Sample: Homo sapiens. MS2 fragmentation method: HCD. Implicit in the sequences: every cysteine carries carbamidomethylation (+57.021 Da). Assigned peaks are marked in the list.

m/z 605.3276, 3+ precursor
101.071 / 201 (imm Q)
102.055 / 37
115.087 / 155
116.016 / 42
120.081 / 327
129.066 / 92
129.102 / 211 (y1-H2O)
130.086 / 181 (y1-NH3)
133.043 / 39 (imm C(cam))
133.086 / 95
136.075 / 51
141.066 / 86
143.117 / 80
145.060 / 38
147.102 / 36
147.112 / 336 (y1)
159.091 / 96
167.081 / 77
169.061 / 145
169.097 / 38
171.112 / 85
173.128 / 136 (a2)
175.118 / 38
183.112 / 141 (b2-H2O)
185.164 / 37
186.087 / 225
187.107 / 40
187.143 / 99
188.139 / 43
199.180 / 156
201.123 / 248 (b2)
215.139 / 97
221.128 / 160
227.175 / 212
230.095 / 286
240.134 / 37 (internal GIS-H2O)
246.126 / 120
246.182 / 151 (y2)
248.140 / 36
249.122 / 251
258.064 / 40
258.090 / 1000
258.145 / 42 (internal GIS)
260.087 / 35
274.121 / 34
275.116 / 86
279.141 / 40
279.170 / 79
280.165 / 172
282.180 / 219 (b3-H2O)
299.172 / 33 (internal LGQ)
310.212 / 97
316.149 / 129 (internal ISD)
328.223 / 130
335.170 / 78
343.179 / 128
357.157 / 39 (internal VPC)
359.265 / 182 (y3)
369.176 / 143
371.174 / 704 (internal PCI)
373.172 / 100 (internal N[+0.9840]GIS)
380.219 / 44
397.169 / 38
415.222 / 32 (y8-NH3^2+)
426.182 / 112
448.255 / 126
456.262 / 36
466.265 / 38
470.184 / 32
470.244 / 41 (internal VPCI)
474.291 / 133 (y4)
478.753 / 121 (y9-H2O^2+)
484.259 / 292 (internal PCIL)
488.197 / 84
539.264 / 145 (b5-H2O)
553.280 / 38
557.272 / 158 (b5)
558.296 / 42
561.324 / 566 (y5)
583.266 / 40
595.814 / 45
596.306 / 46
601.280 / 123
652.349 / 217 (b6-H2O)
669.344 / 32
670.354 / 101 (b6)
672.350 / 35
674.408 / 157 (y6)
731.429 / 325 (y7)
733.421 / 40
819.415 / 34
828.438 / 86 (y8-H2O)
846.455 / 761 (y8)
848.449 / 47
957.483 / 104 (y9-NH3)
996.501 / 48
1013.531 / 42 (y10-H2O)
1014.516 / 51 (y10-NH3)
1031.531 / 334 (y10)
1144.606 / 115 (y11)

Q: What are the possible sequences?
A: LSVPCILGQN[+0.9840]GISDLVK
ID confidence: confident, 99%